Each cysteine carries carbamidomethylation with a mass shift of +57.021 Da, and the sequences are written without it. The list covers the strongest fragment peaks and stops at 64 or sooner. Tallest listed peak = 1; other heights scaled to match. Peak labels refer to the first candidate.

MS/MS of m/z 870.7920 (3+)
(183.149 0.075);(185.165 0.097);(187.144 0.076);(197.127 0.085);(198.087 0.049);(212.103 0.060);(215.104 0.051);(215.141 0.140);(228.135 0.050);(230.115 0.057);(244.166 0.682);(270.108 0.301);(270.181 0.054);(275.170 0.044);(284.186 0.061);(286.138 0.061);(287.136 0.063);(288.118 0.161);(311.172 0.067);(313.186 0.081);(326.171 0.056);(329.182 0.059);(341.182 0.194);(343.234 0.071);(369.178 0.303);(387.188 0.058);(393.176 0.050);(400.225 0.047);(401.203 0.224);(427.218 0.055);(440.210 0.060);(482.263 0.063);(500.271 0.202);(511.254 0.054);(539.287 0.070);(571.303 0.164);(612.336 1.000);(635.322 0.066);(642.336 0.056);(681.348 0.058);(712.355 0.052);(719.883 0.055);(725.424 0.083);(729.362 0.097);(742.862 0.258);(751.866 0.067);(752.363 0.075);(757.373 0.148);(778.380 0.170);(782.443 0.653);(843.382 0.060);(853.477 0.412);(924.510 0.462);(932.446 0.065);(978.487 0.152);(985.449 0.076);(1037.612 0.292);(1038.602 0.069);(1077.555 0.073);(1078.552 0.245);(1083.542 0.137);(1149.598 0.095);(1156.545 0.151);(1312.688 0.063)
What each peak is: 244.166 [y2] | 343.234 [y3] | 612.336 [y6] | 725.424 [y7] | 782.443 [y8] | 853.477 [y9] | 924.510 [y10] | 1037.612 [y11] | 215.141 [b2] | 401.203 [b4] | 500.271 [b5] | 571.303 [b6] | 757.373 [b8] | 197.127 [b2-H2O] | 482.263 [b5-H2O] | 1156.545 [b13-H2O] | 187.144 [a2] | 215.104 [internal-DV] | 228.135 [internal-LN] | 270.108 [internal-PGD] | 286.138 [internal-ADV] | 287.136 [internal-NTA] | 288.118 [internal-TAD] | 311.172 [internal-TLN-H2O] | 313.186 [internal-LAAG] | 329.182 [internal-TLN] | 369.178 [internal-PGDV] | 387.188 [internal-TADV]
Likeliest peptide: LTADVAADGTSATLNTALAAGLPGDVPK
Chance of being right: 0.99
Next best: none
PTMs: none
Elemental formula: C112H188N30O41
Calculated monoisotopic mass: 2609.3548 Da
Backbone bonds with an ion: 13 of 27
Taxon: Myxococcus xanthus
Measured neutral mass: 2609.354 Da
Order taken from the database: L1-T2, A3-D4, A7-D8, G9-A17, P23-D25, P27-K28

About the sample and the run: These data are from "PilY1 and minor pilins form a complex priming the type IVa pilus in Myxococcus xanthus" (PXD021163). The sample was taken from Myxococcus xanthus DK 1622. Conditions of this sample: strain: DK1622 derivative. The sample was digested using trypsin. Acquisition was done on Q Exactive.